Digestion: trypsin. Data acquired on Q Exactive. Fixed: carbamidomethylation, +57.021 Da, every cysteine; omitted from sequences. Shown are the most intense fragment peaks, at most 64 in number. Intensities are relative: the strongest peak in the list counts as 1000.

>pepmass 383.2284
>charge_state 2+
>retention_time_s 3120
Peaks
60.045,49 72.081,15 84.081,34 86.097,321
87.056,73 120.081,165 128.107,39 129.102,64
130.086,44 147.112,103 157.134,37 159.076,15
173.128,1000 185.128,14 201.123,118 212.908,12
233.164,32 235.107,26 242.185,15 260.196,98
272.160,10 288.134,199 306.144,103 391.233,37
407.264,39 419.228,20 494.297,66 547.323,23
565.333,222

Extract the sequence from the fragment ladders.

Converting the precursor at m/z 383.2284 (2+) to neutral mass gives 764.442 Da.

y-ion series, C-terminus onward, starting at 19.018 (water plus a proton):
y1 147.112: +128.094 = K
y2 260.196: +113.084 = L/I
y3 407.264: +147.068 = F
y4 494.297: +87.033 = S
y5 565.333: +71.036 = A
Last y ion to whole peptide (MH+): 200.12 = possibly L/I + S, or T + V

In the b series, reading runs from the N-terminus and begins at a proton (1.007):
b2 201.123: +200.116 = possibly L/I + S, or T + V
b3 272.160: +71.037 = A

Together the steps give [200.116 Da]ASFLK, with each open stretch written as its mass. Each L may be isoleucine.

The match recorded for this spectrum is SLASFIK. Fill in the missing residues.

SL accounts for the 200.116 gap (calc. 200.116).
Peptide mass: 764.443 Da (calculated).

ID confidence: high, 99%
Fragment matches:
a1	60.045
K-17 immonium	84.081
L/I immonium	86.097
F immonium	120.081
y1-18	129.102
y1-17	130.086
y1	147.112
internal LA-28	157.134
internal AS	159.076
a2	173.128
internal LA	185.128
b2	201.123
internal SF	235.107
y2-18	242.185
y2	260.196
b3	272.160
internal ASF-18	288.134
internal ASF	306.144
y3	407.264
internal LASF	419.228
y4	494.297
y5-18	547.323
y5	565.333